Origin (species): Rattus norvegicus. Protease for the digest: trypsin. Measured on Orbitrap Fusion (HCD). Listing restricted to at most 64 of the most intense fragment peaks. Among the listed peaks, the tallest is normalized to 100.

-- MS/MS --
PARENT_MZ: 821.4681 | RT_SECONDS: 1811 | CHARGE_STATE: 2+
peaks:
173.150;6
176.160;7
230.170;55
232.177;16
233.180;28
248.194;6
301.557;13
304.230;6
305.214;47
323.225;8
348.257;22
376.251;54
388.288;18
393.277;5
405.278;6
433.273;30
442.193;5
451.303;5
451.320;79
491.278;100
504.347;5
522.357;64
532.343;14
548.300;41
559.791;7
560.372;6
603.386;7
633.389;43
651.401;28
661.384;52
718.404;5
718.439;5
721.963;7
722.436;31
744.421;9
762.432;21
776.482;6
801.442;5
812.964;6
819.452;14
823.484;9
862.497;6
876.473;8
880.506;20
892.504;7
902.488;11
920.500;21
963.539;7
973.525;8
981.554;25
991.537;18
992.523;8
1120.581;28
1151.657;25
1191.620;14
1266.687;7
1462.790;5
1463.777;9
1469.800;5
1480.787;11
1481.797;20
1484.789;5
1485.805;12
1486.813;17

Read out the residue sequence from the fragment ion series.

The precursor at m/z 821.4681 with charge 2+ has a neutral mass of 1640.922 Da.

We read the y series from the C-terminus, starting from water plus a proton (19.018):
y1 451.320: +432.302 = K(+304.21)
y2 522.357: +71.037 = A
y3 651.401: +129.044 = E
y4 722.436: +71.035 = A
y5 823.484: +101.048 = T
y6 880.506: +57.022 = G
y7 981.554: +101.048 = T
y9 1151.657: +170.103 = a gap that may be A + V, or G + L/I (this step gives no order)
y10 1266.687: +115.030 = D
Beyond the last y ion, up to the whole peptide (MH+): 375.24 = A with the terminal +304.21

b series, N-terminal residue first, counted from a proton (1.007):
b1 376.251: +375.244 = A with the terminal +304.21
b2 491.278: +115.027 = D
b3 548.300: +57.022 = G
b4 661.384: +113.084 = L/I
b5 762.432: +101.048 = T
b6 819.452: +57.020 = G
b7 920.500: +101.048 = T
b8 991.537: +71.037 = A
b9 1120.581: +129.044 = E
b10 1191.620: +71.039 = A
Going from the last b ion to the whole peptide (MH+ minus water): 432.30 = K(+304.21)

The peptide matched here is (+304.21)-ADGLTGTAEAK(+304.21); its mass is calculated as 1640.923 Da. The mass differences alone cannot distinguish L from I.

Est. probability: 0.99
Marked peaks: 305.214 -> tag ion | 348.257 -> a1 | 376.251 -> b1 | 451.320 -> y1 | 491.278 -> b2 | 504.347 -> y2-H2O | 522.357 -> y2 | 548.300 -> b3 | 633.389 -> y3-H2O | 651.401 -> y3 | 661.384 -> b4 | 722.436 -> y4 | 744.421 -> b5-H2O | 762.432 -> b5 | 801.442 -> b6-H2O | 819.452 -> b6 | 823.484 -> y5 | 862.497 -> y6-H2O | 880.506 -> y6 | 892.504 -> a7 | 902.488 -> b7-H2O | 920.500 -> b7 | 963.539 -> y7-H2O | 973.525 -> b8-H2O | 981.554 -> y7 | 991.537 -> b8 | 1120.581 -> b9 | 1151.657 -> y9 | 1191.620 -> b10 | 1266.687 -> y10